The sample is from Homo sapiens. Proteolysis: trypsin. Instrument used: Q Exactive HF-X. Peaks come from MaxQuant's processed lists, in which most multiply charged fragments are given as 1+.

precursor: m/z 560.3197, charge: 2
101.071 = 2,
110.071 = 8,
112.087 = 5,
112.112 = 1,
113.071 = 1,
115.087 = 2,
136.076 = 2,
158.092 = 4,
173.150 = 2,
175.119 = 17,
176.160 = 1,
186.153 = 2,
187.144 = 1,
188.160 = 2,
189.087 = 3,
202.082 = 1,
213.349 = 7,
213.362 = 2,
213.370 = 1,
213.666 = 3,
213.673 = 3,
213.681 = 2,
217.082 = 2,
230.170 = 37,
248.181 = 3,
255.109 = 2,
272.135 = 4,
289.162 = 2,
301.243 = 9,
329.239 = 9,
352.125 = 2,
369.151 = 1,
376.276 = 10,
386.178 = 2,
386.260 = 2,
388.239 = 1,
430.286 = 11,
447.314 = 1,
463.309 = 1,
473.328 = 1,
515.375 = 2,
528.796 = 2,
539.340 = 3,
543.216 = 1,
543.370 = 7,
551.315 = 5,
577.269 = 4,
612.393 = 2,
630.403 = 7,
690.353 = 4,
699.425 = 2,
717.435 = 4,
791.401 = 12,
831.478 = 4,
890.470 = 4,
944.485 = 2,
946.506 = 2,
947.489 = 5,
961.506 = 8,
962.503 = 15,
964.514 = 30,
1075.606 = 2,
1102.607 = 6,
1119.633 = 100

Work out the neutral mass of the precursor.
With 1.00728 as the proton mass, (m/z − 1.00728) × 2 = 1118.625 Da.

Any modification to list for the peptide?
Yes, it is modified: a TMT 6/10/11-plex tag on the N-terminus.

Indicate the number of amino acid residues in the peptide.
Length: 8 residues.

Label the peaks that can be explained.
175.119 y1
289.162 y2
577.269 y5
690.353 y6
791.401 y7
329.239 b1
430.286 b2
543.370 b3
630.403 b4
717.435 b5
831.478 b6
158.092 y1-NH3
272.135 y2-NH3
386.178 y3-NH3
612.393 b4-H2O
699.425 b5-H2O
301.243 a1
515.375 a3
551.315 p-H2O++
1119.633 p
112.087 R-NH3 immonium
230.170 tag ion

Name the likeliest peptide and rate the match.
(tmt)-VTISSNNR
ID confidence: confident

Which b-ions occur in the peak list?
b1, b2, b3, b4, b5 and b6.

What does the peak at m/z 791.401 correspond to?
The identity of the m/z 791.401 peak is y7: the last 7 residues (TISSNNR), charge 1+.

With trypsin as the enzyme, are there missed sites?
No site was missed.

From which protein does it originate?
Cytokine receptor-like factor 3 (CRLF3, Q8IUI8), residues 404 to 411.